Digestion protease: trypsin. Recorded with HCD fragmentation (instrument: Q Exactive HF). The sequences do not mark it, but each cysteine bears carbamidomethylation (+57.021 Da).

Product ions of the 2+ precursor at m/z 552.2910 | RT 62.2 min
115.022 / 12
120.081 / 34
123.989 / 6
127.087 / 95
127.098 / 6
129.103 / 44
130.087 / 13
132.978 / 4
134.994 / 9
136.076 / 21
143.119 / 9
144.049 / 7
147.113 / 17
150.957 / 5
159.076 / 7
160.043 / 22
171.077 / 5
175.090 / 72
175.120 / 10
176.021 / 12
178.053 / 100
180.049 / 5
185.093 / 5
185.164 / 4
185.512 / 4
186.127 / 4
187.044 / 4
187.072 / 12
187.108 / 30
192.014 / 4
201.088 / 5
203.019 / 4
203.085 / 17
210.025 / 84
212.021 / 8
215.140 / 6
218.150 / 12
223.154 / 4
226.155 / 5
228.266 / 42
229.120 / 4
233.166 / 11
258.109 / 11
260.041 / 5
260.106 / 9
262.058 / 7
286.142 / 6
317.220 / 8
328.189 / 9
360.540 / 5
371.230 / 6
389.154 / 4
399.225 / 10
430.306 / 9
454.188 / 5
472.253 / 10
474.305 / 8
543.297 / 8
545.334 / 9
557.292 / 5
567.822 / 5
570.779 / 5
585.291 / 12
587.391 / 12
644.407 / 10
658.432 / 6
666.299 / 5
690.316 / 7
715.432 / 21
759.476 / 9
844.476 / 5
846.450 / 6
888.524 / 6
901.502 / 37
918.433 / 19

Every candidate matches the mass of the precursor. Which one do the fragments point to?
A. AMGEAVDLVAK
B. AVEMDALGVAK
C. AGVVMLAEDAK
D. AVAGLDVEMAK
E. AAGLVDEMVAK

Select A (AMGEAVDLVAK). How many b and y ions does each candidate match? 12 for A, 3 for B, 2 for C, 2 for D and 3 for E.

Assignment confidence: 0.99
Annotated peaks:
129.103: y(1)-H2O
130.087: y(1)-NH3
147.113: y(1)
175.090: a(2)
203.085: b(2)
218.150: y(2)
258.109: internal GEA
260.106: b(3)
286.142: internal AVD
317.220: y(3)
328.189: internal VDL
389.154: b(4)
399.225: internal AVDL
430.306: y(4)
543.297: p-H2O++
545.334: y(5)
644.407: y(6)
715.432: y(7)
844.476: y(8)
901.502: y(9)